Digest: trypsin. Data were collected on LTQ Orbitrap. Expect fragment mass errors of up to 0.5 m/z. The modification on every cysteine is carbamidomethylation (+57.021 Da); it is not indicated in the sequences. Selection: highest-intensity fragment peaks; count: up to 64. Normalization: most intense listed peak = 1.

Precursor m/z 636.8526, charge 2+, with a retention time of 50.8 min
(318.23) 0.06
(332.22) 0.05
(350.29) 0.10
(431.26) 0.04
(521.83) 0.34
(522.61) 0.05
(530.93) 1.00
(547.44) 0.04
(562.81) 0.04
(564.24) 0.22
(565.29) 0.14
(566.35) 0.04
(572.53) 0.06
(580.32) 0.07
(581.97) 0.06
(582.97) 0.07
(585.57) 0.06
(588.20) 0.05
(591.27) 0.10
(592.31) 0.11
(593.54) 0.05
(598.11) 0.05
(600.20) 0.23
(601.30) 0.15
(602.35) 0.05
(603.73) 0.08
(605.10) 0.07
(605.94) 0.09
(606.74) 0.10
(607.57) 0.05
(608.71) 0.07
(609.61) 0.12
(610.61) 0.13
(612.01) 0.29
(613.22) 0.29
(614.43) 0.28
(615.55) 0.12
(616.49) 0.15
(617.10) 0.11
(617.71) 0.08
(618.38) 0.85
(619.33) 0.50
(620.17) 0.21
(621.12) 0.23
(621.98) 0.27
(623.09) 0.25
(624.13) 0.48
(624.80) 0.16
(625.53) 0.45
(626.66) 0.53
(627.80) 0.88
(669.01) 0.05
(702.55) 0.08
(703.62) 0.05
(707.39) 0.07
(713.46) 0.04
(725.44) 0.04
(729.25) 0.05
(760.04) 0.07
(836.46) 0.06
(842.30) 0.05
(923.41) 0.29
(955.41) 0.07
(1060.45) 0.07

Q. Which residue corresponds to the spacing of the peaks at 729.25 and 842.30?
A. Taking the difference yields 113.05, in agreement with leucine or isoleucine (L/I), residue mass 113.08.

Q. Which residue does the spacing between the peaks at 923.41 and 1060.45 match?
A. For a gap of 137.04, the match is histidine (H), with residue mass 137.06.

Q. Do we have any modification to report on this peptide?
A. No, none to report.

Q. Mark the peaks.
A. y3 (318.23) | b3-H2O (332.22) | b3 (350.29) | y4 (431.26) | y9^2 (530.93) | y10^2 (580.32) | precursor-H2O^2 (627.80) | y6 (707.39) | b6 (729.25) | y7 (836.46) | b7 (842.30) | y8 (923.41) | b8 (955.41) | y9 (1060.45)

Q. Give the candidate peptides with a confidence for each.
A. {"LVHSEYLINGK": "99%"}